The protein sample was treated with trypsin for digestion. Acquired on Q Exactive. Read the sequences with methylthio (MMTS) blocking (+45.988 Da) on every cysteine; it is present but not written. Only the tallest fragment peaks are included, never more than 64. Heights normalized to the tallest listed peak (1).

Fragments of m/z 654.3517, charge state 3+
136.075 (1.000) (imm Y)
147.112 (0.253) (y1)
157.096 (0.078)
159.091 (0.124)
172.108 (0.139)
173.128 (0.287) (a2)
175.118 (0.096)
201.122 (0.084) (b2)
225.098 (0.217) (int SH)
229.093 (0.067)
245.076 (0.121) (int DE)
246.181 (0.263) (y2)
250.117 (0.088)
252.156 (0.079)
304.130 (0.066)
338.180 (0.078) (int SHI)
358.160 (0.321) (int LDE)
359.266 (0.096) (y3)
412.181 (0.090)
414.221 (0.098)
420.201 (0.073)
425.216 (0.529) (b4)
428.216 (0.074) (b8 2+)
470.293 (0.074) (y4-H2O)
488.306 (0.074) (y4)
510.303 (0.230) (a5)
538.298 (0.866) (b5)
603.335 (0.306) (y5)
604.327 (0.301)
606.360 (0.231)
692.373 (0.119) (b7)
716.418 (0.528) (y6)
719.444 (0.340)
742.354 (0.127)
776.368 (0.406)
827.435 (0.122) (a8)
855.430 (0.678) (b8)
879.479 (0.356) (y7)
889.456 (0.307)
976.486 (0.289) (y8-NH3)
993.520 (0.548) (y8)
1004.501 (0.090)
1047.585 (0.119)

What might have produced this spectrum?
1) TVSHIPGYINYLDELVK | 99%

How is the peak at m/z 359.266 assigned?
That peak, m/z 359.266, is y3: the last 3 residues (LVK), charge 1+.

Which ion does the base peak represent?
Peak m/z 136.075 -> imm Y: the immonium ion of tyrosine.

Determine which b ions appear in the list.
b2, b4, b5, b7 and b8.

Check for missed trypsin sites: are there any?
Count: 0.